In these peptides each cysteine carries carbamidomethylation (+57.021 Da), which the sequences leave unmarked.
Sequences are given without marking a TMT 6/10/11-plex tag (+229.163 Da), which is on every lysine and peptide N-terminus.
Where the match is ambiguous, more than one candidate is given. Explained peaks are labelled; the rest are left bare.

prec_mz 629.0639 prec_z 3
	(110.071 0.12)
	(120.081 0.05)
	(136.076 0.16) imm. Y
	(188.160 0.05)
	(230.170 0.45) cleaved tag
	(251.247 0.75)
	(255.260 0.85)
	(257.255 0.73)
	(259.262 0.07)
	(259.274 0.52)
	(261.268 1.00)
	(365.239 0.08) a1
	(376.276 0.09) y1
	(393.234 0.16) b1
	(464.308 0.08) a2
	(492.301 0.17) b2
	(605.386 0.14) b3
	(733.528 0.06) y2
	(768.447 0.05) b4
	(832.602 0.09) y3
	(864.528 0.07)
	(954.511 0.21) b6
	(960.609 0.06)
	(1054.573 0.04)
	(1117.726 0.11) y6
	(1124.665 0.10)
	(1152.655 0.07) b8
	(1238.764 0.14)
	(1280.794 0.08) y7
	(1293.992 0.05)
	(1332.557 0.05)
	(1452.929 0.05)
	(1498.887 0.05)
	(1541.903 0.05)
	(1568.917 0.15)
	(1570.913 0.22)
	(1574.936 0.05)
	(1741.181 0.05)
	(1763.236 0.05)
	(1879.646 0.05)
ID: YVLYGEVVKK (high)
Mods: only the fixed ones; Molecular formula: C82[13C]12H152N15[15N]3O21; Monoisotopic mass: 1884.1693 Da; Mass error: +0.3 ppm; Backbone bonds with an ion: 8 of 9; Organism: Mytilus galloprovincialis; Residues whose order the peaks leave open: G5-E6

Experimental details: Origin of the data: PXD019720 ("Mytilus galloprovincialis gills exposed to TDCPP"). Taxon: Mytilus galloprovincialis. Gill proteins extracted in urea/thiourea/CHAPS, pooled (4 gills), acetone-precipitated, reduced, alkylated, trypsin-digested, TMT6plex-labelled, high-pH reversed-phase fractionated (8 fractions); nanoLC-MS/MS on an LTQ Orbitrap Elite. The sample: run type: fraction series; material: gills; mixed conditions: control, solvent control (acetone) and TDCPP 10 µg/L at 7 and 28 days; extract: high pH reversed-phase peptide fraction; fraction: fraction 7. Enzyme used for proteolysis: trypsin. The spectra were recorded on LTQ Orbitrap Elite.